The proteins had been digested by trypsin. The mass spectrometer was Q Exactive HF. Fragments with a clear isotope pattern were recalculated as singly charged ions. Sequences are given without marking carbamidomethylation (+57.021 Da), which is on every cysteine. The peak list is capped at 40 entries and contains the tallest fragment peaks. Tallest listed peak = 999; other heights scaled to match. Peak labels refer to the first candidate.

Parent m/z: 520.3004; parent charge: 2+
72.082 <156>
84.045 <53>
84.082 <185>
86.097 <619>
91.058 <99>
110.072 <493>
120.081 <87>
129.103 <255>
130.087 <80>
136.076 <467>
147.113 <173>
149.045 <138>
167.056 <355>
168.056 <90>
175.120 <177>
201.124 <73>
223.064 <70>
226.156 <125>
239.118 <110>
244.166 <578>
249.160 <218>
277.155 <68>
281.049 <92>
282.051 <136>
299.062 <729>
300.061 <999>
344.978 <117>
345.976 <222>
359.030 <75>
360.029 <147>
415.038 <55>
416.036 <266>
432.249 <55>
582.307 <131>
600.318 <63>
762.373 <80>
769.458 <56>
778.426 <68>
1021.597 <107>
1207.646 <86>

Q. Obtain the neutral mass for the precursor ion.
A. 1038.586 Da = 2 × (m/z − 1.00728).

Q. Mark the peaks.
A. {"V immonium": 72.082, "K-NH3 immonium": 84.082, "L/I immonium": 86.097, "H immonium": 110.072, "F immonium": 120.081, "y1-H2O": 129.103, "y1-NH3": 130.087, "y1": 147.113, "y2-H2O": 226.156, "b2": 239.118, "y2": 244.166, "b5-H2O": 582.307, "b5": 600.318, "b7-H2O": 778.426}

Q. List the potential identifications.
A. HTFLTPVPK
Match confidence: 98%